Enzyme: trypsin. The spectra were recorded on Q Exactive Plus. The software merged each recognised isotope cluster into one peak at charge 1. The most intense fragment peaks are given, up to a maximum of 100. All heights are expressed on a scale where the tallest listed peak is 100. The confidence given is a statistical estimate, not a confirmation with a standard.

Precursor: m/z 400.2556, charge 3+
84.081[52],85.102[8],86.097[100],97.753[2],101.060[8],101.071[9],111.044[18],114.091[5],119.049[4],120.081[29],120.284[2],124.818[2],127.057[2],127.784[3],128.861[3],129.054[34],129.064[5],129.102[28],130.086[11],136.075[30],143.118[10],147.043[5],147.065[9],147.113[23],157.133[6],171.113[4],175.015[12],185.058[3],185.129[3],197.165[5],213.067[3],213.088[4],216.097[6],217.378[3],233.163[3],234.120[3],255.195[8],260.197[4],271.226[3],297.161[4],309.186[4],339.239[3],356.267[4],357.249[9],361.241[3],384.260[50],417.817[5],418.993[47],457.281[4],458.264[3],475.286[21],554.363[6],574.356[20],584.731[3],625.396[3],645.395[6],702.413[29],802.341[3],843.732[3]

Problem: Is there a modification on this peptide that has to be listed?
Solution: Modifications to report: none.

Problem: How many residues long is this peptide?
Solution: The peptide is 12 residues long.

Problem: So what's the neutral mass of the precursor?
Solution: Subtract 1.00728 from the m/z and multiply the result by 3: 1197.745 Da.

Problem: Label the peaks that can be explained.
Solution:
- y1, 147.113
- y2, 260.197
- y3, 361.241
- y4, 475.286
- y5, 574.356
- y6, 645.395
- y7, 702.413
- b4, 384.260
- b6, 554.363
- b7, 625.396
- y1-H2O, 129.102
- y1-NH3, 130.086
- y4-H2O, 457.281
- y4-NH3, 458.264
- a4, 356.267
- int. GA-CO, 101.071
- int. GA, 129.064
- int. IG-CO, 143.118
- int. AL-CO, 157.133
- int. IG, 171.113
- int. AL, 185.129
- int. NT, 216.097
- imm. K-NH3, 84.081
- imm. L/I, 86.097

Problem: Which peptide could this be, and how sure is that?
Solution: KAALIGAVNTIK
P(correct): 0.99

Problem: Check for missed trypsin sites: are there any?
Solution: Yes; the enzyme missed 1, after K1.

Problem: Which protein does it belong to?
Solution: Shikimate dehydrogenase (SAMN05444388_105337, A0A1M5PDT7), residues 83 to 94.

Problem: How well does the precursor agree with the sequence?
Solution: Theory gives m/z 400.2554; the error is then +0.4 ppm.

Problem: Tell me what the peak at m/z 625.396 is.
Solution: Identity of m/z 625.396: b7 - the first 7 residues (KAALIGA), charge 1+.